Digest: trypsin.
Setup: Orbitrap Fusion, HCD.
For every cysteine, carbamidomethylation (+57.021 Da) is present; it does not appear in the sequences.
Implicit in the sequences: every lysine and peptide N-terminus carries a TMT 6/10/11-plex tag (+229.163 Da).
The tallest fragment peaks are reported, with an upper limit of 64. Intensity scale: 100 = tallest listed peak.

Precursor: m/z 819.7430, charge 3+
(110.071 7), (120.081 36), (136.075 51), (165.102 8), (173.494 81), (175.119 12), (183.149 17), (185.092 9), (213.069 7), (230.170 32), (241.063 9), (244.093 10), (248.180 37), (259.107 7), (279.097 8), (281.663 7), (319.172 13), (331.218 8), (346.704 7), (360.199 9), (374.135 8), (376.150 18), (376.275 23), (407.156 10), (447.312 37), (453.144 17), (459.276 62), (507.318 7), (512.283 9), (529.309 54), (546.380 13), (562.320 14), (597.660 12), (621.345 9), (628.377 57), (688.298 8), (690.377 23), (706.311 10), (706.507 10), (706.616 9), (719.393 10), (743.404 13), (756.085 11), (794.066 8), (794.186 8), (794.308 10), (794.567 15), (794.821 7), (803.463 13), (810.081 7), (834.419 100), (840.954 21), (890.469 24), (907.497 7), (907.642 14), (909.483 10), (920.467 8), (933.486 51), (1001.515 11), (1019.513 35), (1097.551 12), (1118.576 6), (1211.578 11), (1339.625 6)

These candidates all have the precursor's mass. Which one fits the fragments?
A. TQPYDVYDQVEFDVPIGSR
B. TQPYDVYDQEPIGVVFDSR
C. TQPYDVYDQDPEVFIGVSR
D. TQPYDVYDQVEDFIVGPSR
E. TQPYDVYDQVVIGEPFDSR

Option A: TQPYDVYDQVEFDVPIGSR. b and y ions that find a matching peak: 15 for A, 9 for B, 9 for C, 12 for D and 10 for E.

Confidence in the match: high, 99%
Peak assignments: {"F immonium": 120.081, "Y immonium": 136.075, "y1": 175.119, "intact tag": 230.170, "int DQ": 244.093, "int YD": 279.097, "y3": 319.172, "b1": 331.218, "int PYD": 376.150, "int YDQ": 407.156, "b2": 459.276, "y5-NH3": 512.283, "y5": 529.309, "y6": 628.377, "b4": 719.393, "y7": 743.404, "b5": 834.419, "y8": 890.469, "b6": 933.486, "y9": 1019.513, "y10": 1118.576, "b8": 1211.578, "b9": 1339.625}